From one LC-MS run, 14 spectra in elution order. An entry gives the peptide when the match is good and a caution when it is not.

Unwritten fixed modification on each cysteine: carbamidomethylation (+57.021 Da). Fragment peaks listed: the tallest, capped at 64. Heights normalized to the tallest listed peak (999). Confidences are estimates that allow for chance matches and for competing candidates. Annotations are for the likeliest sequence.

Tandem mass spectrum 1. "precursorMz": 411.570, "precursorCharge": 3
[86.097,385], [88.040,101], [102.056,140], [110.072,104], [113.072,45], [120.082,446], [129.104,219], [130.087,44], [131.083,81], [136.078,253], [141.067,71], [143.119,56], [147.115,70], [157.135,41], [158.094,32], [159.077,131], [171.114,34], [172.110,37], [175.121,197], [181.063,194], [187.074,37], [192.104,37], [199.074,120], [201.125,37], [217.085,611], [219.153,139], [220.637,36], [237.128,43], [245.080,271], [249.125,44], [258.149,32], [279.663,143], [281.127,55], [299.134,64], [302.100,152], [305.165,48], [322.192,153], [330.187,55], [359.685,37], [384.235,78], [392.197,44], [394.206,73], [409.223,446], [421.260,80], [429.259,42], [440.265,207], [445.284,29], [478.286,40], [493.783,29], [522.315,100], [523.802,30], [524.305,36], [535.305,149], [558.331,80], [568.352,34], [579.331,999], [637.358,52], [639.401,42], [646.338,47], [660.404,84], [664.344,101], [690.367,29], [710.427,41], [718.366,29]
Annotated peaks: 175.121 is y1 +R; 172.110 is y3(2+) +PA; 440.265 is y4 +P; 220.637 is y4(2+); 639.401 is y6 +AK; 710.427 is y7 +A; 429.259 is y8(2+) +F; 493.783 is y9(2+) +E; 158.094 is y1-NH3; 219.153 is a2; 102.056 is Imm-E; 120.082 is Imm-F
Suggested sequence: FVEFAAKPPAR - 0.95
Modified residues: none
Chemical formula: C59H89N15O14
Peptide ends: one end was not made by the enzyme

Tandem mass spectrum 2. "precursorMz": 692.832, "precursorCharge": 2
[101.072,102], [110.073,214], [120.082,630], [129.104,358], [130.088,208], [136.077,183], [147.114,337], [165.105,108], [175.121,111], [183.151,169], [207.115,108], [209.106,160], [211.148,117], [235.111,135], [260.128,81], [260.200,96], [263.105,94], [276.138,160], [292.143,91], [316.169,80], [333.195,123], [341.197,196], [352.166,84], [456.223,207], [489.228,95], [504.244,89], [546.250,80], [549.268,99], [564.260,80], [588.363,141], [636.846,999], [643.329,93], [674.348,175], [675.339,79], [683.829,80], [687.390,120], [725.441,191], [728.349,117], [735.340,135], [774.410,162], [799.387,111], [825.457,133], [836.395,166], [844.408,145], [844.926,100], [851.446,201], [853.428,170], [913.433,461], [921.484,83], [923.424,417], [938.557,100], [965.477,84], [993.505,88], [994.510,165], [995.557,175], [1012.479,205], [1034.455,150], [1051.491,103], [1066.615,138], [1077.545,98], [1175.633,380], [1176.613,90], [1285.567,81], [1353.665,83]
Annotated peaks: 147.114 is y1 +K; 333.195 is y2 +W; 735.340 is y6; 1051.491 is y9 +QST; 1285.567 is y11 +SF; 549.268 is b5; 836.395 is b8 +TGE; 923.424 is b9 +S; 129.104 is y1-H2O; 130.088 is y1-NH3; 316.169 is b3-H2O; 1034.455 is b10-H2O; 683.829 is parent-H2O(2+); 101.072 is Imm-Q; 120.082 is Imm-F
Suggested sequence: VSFQSTGESEWK - 0.99
Modified residues: none
Chemical formula: C61H89N15O22
Peptide ends: one end was not made by the enzyme

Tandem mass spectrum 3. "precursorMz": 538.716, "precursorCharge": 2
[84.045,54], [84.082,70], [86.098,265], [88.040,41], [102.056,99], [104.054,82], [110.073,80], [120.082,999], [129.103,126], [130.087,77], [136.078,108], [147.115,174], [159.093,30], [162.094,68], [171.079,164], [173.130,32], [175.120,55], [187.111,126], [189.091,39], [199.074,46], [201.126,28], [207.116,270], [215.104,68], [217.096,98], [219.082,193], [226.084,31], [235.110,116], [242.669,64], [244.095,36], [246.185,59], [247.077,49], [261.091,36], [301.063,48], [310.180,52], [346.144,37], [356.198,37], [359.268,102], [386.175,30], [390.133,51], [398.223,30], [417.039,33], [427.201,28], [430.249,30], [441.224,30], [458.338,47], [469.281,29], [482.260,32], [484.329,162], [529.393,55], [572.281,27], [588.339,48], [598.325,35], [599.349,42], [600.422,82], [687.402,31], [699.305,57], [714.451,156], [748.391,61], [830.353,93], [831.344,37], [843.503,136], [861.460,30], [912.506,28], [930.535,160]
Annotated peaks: 147.115 is y1 +K; 310.180 is y2 +Y; 441.224 is y3 +M; 699.305 is y5 +EE; 830.353 is y6 +M; 247.077 is b2 +DM; 129.103 is y1-H2O; 130.087 is y1-NH3; 88.040 is a1; 219.082 is a2; 84.045 is Imm-E-H2O; 84.082 is Imm-K-NH3; 102.056 is Imm-E; 104.054 is Imm-M; 136.078 is Imm-Y
Suggested sequence: DMMEEMYK - 0.75

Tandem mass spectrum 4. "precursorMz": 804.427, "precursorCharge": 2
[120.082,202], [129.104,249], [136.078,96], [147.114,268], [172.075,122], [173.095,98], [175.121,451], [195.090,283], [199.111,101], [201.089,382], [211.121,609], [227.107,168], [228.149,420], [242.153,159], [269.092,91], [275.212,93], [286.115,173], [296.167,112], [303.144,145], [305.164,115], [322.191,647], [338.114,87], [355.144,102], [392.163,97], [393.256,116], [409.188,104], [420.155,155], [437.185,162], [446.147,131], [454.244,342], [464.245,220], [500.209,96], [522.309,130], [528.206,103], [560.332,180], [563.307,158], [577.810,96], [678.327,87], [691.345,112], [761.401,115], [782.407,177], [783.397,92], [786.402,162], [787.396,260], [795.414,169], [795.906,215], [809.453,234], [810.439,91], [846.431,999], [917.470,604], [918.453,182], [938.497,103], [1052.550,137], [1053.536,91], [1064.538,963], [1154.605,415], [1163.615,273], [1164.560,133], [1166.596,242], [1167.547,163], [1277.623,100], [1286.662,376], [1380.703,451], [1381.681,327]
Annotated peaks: 175.121 is y1 +R; 322.191 is y2 +F; 1154.605 is y10; 577.810 is y10(2+); 1380.703 is y12 +PE; 228.149 is b2 +AR; 454.244 is b4 +PE; 1286.662 is b12; 305.164 is y2-NH3; 810.439 is y6-H2O; 211.121 is b2-NH3; 795.414 is parent-H2O(2+); 795.906 is parent-NH3(2+); 120.082 is Imm-F; 136.078 is Imm-Y
Suggested sequence: ARPEPATGYTLEFR - 0.60

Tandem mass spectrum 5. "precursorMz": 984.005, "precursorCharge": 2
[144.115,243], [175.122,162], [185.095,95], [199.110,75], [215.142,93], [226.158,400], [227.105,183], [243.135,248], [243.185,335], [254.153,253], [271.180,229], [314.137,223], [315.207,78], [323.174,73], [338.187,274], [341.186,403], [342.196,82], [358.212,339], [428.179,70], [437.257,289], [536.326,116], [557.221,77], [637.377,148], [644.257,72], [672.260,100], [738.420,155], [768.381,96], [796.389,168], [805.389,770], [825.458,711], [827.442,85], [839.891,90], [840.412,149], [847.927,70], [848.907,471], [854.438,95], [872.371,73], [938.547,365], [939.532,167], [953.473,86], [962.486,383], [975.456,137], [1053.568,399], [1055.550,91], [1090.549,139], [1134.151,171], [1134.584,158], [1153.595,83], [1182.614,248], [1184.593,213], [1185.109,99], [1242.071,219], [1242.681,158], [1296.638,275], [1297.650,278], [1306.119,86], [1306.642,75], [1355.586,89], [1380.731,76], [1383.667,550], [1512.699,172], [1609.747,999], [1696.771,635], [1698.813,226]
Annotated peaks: 175.122 is y1 +R; 338.187 is y2 +Y; 437.257 is y3 +V; 536.326 is y4 +V; 637.377 is y5 +T; 738.420 is y6 +T; 825.458 is y7 +S; 938.547 is y8 +I; 1053.568 is y9 +D; 1182.614 is y10 +E; 1296.638 is y11 +N; 1383.667 is y12 +S; 1512.699 is y13 +E; 1609.747 is y14 +P; 805.389 is y14(2+); 1696.771 is y15 +S; 848.907 is y15(2+); 271.180 is b2 +K(carb)V; 358.212 is b3 +S; 796.389 is y14-H2O(2+); 839.891 is y15-H2O(2+); 840.412 is y15-NH3(2+); 254.153 is b2-NH3; 341.186 is b3-NH3; 144.115 is a1; 243.185 is a2; 185.095 is int SP; 199.110 is int PE-CO; 227.105 is int PE; 314.137 is int SPE; 428.179 is int PESN; 1297.650 is y11 isotope
Suggested sequence: K(carb)VSPESNEDISTTVVYR - 0.90
Modified residues: carbamylation on K1
Chemical formula: C83H135N23O32

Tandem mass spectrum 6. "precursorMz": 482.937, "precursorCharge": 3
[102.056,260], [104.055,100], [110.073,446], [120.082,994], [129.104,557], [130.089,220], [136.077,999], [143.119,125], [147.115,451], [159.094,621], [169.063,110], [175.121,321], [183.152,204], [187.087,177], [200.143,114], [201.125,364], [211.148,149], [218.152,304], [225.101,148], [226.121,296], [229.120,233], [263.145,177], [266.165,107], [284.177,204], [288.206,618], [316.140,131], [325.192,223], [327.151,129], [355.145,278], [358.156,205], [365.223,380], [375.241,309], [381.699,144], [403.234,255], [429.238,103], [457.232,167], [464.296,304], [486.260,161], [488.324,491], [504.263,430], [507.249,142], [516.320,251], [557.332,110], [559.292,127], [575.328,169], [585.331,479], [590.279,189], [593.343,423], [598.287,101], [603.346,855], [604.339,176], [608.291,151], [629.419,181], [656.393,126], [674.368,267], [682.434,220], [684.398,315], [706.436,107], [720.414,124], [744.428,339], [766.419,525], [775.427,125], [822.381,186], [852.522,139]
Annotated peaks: 147.115 is y1 +K; 284.177 is y2 +H; 504.263 is y4 +GY; 674.368 is y6 +AV; 775.427 is y7 +T; 211.148 is b2 +LP; 129.104 is y1-H2O; 130.089 is y1-NH3; 266.165 is y2-H2O; 183.152 is a2; 325.192 is int PQV; 358.156 is int GYH; 110.073 is Imm-H; 120.082 is Imm-F; 136.077 is Imm-Y
Suggested sequence: LPQVSFTAVGYHK - 0.90
Modified residues: none
Chemical formula: C68H103N17O18
Peptide ends: one end was not made by the enzyme

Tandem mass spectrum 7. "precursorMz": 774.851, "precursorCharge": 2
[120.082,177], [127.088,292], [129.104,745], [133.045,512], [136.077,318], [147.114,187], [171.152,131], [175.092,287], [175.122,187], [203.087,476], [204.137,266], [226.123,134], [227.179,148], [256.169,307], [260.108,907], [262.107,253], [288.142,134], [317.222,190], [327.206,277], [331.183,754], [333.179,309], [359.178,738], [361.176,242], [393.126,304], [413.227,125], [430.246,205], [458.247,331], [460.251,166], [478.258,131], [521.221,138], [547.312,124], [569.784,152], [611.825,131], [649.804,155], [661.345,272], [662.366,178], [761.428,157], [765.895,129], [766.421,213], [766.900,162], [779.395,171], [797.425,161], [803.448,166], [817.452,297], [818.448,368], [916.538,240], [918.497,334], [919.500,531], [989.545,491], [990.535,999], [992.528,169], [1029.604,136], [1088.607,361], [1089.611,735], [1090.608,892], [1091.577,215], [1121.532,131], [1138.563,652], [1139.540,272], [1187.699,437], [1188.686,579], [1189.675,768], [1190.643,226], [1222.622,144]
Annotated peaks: 147.114 is y1 +K; 478.258 is y4 +TET; 779.395 is y7 +GMI; 1138.563 is y10 +PFD; 569.784 is y10(2+); 649.804 is y11(2+) +C; 129.104 is y1-H2O; 460.251 is y4-H2O; 1121.532 is y10-NH3; 393.126 is b3-H2O; 120.082 is Imm-F; 133.045 is Imm-C(cam); 136.077 is Imm-Y
Suggested sequence: YSCPFDGMITETK - 0.85
Modified residues: only the fixed ones
Chemical formula: C67H101N15O23S2
Peptide ends: one end was not made by the enzyme

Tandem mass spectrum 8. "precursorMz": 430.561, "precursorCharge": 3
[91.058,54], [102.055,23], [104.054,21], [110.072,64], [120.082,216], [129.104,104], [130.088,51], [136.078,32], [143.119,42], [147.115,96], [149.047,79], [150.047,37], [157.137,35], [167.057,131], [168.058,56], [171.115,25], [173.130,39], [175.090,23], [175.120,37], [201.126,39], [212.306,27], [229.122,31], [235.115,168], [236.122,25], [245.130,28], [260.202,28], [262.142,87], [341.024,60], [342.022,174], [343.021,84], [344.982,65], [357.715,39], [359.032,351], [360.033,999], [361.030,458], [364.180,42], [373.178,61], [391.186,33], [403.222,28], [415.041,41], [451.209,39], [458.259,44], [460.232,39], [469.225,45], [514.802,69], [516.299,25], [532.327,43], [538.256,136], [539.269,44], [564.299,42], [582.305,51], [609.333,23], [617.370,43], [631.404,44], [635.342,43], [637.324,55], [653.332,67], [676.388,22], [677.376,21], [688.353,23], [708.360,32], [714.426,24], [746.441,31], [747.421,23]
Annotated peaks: 147.115 is y1 +K; 262.142 is y2 +D; 391.186 is y3 +E; 538.256 is y4 +F; 637.324 is y5 +V; 708.360 is y6 +A; 235.115 is b2 +HP; 469.225 is b4 +FS; 582.305 is b5 +L; 653.332 is b6 +A; 129.104 is y1-H2O; 130.088 is y1-NH3; 373.178 is y3-H2O; 364.180 is b3-H2O; 451.209 is b4-H2O; 564.299 is b5-H2O; 635.342 is b6-H2O; 102.055 is Imm-E; 110.072 is Imm-H; 120.082 is Imm-F
Suggested sequence: HPFSLAVFEDK - 0.99
Modified residues: none
Chemical formula: C61H88N14O17
Peptide ends: one end was not made by the enzyme

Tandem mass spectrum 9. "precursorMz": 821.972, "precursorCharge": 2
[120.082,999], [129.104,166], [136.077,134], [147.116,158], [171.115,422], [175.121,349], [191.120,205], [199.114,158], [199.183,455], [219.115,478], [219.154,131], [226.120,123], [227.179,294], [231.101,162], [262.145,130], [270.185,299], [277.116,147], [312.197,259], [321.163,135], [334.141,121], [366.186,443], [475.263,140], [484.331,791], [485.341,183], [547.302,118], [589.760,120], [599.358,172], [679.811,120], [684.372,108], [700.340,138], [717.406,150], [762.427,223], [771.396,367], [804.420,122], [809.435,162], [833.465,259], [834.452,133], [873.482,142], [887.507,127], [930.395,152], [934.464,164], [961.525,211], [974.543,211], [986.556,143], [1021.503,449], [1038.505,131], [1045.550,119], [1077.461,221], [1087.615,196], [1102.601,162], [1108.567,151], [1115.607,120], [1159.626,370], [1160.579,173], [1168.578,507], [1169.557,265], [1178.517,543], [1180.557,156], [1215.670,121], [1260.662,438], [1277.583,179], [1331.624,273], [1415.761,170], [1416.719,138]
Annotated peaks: 175.121 is y1 +R; 717.406 is y7; 887.507 is y9 +GL; 974.543 is y10 +S; 1102.601 is y12 +GA; 1159.626 is y13 +G; 1260.662 is y14 +T; 171.115 is b2 +VA; 270.185 is b3 +V
Suggested sequence: VAVITGGASGLGLATAER - 0.99
Modified residues: none
Chemical formula: C70H123N21O24
Peptide ends: one end was not made by the enzyme

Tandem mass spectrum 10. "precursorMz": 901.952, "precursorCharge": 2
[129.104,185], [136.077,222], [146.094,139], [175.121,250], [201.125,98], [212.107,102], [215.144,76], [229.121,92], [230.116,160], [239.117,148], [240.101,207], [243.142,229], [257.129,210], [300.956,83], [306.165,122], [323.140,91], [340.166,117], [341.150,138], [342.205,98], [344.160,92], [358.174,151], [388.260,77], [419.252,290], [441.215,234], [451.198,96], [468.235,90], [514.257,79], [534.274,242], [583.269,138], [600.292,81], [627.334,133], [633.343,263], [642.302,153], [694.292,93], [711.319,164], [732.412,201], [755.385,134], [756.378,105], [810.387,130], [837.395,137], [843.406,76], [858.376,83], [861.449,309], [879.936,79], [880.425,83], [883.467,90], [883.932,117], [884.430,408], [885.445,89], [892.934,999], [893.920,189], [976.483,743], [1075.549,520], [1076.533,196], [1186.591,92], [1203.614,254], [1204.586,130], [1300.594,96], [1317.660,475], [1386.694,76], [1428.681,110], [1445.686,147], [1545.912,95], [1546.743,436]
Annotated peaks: 175.121 is y1 +R; 306.165 is y2 +M; 419.252 is y3 +I; 534.274 is y4 +D; 633.343 is y5 +V; 732.412 is y6 +V; 861.449 is y7 +E; 976.483 is y8 +D; 1075.549 is y9 +V; 1203.614 is y10 +Q; 1317.660 is y11 +N; 1546.743 is y13 +TQ; 257.129 is b2 +QQ; 358.174 is b3 +T; 1186.591 is y10-NH3; 1428.681 is y12-NH3; 239.117 is b2-H2O; 240.101 is b2-NH3; 340.166 is b3-H2O; 341.150 is b3-NH3; 711.319 is b6-NH3; 810.387 is b7-NH3; 892.934 is parent-H2O(2+); 201.125 is int EV-CO; 229.121 is int EV; 230.116 is int QT; 344.160 is int TQN
Suggested sequence: QQTQNQVDEVVDIMR - 0.99
Modified residues: none
Chemical formula: C73H123N23O28S
Peptide ends: one end was not made by the enzyme

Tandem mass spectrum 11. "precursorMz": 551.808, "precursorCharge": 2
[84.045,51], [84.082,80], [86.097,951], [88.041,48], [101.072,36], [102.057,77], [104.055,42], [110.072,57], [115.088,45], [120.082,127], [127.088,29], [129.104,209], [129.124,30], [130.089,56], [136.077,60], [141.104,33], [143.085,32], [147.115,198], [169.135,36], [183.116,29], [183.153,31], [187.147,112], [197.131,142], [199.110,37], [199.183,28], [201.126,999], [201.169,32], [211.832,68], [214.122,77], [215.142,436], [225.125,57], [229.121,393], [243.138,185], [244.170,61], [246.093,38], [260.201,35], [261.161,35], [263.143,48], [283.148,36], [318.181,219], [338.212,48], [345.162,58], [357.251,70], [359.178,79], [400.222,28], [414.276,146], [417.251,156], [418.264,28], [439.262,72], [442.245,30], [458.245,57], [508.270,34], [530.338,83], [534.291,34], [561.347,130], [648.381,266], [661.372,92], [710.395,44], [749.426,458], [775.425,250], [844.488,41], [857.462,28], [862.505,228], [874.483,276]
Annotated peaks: 147.115 is y1 +K; 261.161 is y2 +N; 318.181 is y3 +G; 417.251 is y4 +V; 530.338 is y5 +L; 661.372 is y6 +M; 775.425 is y7 +N; 874.483 is y8 +V; 229.121 is b2 +DI; 129.104 is y1-H2O; 130.089 is y1-NH3; 400.222 is y4-NH3; 857.462 is y8-NH3; 88.041 is a1; 201.126 is a2; 214.122 is int VN; 246.093 is int NM; 345.162 is int VNM; 359.178 is int NML; 458.245 is int IVNM; 84.082 is Imm-K-NH3; 86.097 is Imm-L/I; 104.055 is Imm-M
Suggested sequence: DIVNMLVGNK - 0.99
Modified residues: none
Chemical formula: C47H83N13O15S
Peptide ends: one end was not made by the enzyme

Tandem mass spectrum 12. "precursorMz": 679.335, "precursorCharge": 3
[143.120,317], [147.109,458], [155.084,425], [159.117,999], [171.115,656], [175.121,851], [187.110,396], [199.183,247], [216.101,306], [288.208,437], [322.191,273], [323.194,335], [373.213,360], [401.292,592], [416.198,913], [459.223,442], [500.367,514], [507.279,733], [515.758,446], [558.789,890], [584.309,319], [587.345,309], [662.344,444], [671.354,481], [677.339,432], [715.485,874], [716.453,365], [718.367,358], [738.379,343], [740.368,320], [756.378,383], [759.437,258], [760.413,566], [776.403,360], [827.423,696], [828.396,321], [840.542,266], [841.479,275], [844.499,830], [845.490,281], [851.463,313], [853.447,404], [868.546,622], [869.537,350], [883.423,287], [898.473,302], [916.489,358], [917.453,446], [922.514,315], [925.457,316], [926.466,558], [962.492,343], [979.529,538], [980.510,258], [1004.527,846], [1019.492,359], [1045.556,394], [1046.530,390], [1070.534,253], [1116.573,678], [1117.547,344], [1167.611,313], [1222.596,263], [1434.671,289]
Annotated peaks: 175.121 is y1 +R; 288.208 is y2 +I; 401.292 is y3 +I; 500.367 is y4 +V; 844.499 is y7 +ESQ; 1004.527 is y8 +C; 1222.596 is y10 +SM; 1434.671 is y12 +PD; 187.110 is b2 +SV; 1117.547 is y9-H2O; 159.117 is a2
Suggested sequence: SVPGFNPDSMCESQVIIR - 0.90
Modified residues: only the fixed ones
Chemical formula: C86H138N24O29S2

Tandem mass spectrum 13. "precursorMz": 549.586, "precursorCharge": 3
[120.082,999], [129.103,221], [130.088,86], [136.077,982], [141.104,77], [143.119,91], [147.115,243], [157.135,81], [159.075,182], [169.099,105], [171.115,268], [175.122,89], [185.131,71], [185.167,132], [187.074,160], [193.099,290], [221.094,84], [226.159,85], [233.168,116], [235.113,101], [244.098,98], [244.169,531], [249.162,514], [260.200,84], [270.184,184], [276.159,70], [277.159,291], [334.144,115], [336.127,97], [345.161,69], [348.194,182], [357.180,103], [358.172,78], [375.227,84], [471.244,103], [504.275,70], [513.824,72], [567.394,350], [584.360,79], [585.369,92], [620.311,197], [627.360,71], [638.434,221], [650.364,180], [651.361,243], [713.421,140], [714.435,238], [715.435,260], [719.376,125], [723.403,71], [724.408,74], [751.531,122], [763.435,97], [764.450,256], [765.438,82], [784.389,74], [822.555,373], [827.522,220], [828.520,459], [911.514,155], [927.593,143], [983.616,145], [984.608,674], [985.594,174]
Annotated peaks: 147.115 is y1 +K; 276.159 is y2 +E; 375.227 is y3 +V; 620.311 is y5 +NM; 719.376 is y6 +V; 221.094 is b2 +GY; 336.127 is b3 +D; 129.103 is y1-H2O; 130.088 is y1-NH3; 193.099 is a2; 345.161 is int VNM; 120.082 is Imm-F; 136.077 is Imm-Y
Suggested sequence: GYDAMAGDFVNMVEK - 0.85
Modified residues: none
Chemical formula: C71H107N17O24S2
Peptide ends: one end was not made by the enzyme

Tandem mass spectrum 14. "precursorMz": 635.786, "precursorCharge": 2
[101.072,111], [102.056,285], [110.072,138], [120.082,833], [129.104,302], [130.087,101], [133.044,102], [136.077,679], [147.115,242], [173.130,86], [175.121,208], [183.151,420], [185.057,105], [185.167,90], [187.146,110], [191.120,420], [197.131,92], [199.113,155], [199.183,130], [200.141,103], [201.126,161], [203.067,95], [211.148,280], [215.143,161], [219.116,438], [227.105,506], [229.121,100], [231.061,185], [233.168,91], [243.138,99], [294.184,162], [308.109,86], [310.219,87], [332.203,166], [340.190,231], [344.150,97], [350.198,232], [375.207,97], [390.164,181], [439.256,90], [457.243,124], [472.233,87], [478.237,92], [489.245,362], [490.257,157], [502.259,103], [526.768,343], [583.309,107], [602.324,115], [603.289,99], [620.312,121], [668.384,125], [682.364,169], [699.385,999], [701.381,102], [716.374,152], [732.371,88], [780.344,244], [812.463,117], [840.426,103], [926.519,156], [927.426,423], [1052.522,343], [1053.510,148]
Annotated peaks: 147.115 is y1 +K; 294.184 is y2 +F; 457.243 is y3 +Y; 620.312 is y4 +Y; 780.344 is y5 +C; 927.426 is y6 +F; 231.061 is b2 +DD; 344.150 is b3 +I; 129.104 is y1-H2O; 130.087 is y1-NH3; 603.289 is y4-NH3; 203.067 is a2; 120.082 is Imm-F; 133.044 is Imm-C(cam); 136.077 is Imm-Y
Suggested sequence: DDIFCYYFK - 0.98
Modified residues: only the fixed ones
Chemical formula: C61H79N11O17S
Peptide ends: one end was not made by the enzyme

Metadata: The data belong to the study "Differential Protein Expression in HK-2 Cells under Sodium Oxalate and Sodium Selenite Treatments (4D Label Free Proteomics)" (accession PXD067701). Biological source: Homo sapiens. Sample details: strain: HK-2; material: cells. The digest was prepared with trypsin. For these measurements the instrument was Q Exactive and fragmentation was done by HCD.